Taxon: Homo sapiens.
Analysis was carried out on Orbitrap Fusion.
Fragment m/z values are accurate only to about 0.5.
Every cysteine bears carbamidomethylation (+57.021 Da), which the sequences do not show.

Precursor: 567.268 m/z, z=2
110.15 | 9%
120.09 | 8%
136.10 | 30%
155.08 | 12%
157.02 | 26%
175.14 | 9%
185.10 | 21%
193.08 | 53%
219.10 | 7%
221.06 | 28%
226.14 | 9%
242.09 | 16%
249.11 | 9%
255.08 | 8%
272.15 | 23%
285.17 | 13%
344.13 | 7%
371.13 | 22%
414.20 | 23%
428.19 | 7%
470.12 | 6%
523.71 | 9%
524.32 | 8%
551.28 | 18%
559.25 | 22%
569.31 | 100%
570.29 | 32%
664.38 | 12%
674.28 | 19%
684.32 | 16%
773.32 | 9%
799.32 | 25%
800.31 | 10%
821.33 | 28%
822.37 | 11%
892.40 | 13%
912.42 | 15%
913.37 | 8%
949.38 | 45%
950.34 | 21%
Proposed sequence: SPGAFDMSGVR(+10)
Chance of being right: 0.99
Elemental formula: C41[13C]6H74N10[15N]4O16S
Theoretical neutral mass: 1132.5211 Da
Matched intensity: 34%
Bond coverage: 7 of 10
Source protein: Epsin-1 (EPN1, Q9Y6I3)
Residues: 435-445
Order not fixed by the main ion series: S8-R11
Ions assigned: 120.09 (immonium F); 157.02 (a2); 185.10 (y1 or b2); 242.09 (b3); 285.17 (a4); 428.19 (y4); 523.71 (y10^2+); 559.25 (y5); 674.28 (y6); 821.33 (y7); 822.37 (y7 13C); 892.40 (y8); 949.38 (y9); 950.34 (y9 13C)